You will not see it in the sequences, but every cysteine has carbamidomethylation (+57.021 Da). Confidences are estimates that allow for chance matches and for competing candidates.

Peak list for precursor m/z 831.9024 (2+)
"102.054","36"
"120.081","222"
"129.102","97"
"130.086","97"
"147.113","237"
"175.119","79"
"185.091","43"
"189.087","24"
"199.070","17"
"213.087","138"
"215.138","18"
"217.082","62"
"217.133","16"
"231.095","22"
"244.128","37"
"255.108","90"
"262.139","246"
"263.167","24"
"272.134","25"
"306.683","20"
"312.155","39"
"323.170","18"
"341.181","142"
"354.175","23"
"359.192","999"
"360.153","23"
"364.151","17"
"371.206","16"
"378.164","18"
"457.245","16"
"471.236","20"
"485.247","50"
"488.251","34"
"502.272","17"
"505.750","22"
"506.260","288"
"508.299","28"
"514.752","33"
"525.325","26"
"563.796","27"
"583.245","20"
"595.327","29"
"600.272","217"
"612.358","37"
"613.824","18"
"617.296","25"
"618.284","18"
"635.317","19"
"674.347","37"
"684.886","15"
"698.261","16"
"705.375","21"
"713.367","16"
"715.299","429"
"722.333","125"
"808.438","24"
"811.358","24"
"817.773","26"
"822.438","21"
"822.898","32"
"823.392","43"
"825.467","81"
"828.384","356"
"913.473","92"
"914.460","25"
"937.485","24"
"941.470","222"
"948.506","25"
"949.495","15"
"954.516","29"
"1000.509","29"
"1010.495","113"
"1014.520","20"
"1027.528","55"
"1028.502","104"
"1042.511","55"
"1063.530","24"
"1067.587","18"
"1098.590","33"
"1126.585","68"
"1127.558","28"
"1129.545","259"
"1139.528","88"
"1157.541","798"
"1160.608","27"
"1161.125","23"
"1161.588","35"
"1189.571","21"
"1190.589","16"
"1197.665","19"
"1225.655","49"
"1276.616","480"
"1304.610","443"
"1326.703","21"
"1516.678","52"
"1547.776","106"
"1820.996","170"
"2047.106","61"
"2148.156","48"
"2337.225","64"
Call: DRVNDDLISEFPDK
P(correct): 0.99
Other contenders: none
Formula: C71H111N19O27 | Explained intensity: 81% | Precursor neutral mass: 1661.790 Da | Residues whose order the peaks leave open: none
Fragment matches: y3 359.192; b10 1157.541; a11 1276.616; b11 1304.610; b6 715.299; b7 828.384; y4 506.260; a10 1129.545; y2 262.139; y1 147.113; immonium F 120.081; b8 941.470; b5 600.272; y3-H2O 341.181; int PD 213.087; y6 722.333; b9-H2O 1010.495; y13 1547.776; b9 1028.502; y1-NH3 130.086; y1-H2O 129.102; a8 913.473; b2-NH3 255.108; b10-H2O 1139.528; int SE 217.082; b13 1516.678; b4 485.247; int PD-CO 185.091; prec-NH3(2+) 823.392; y2-H2O 244.128; immonium E 102.054; y4-H2O 488.251; b9(2+) 514.752; prec-H2O(2+) 822.898; a9 1000.509; y8 948.506; y5-H2O 617.296; b2 272.134; y9 1063.530; int SE-CO 189.087; b7-NH3 811.358; int FPD 360.153; b3-NH3 354.175; b9-H2O(2+) 505.750; b8(2+) 471.236; b5-NH3 583.245; y5-NH3 618.284; int SEF 364.151; int SE-H2O 199.070; b3 371.206

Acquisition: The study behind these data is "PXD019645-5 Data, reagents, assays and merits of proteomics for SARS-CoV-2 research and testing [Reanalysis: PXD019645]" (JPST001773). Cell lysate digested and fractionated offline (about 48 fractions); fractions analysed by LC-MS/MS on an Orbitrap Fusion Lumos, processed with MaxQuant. The protease here was trypsin. MS instrument: Orbitrap Fusion Lumos.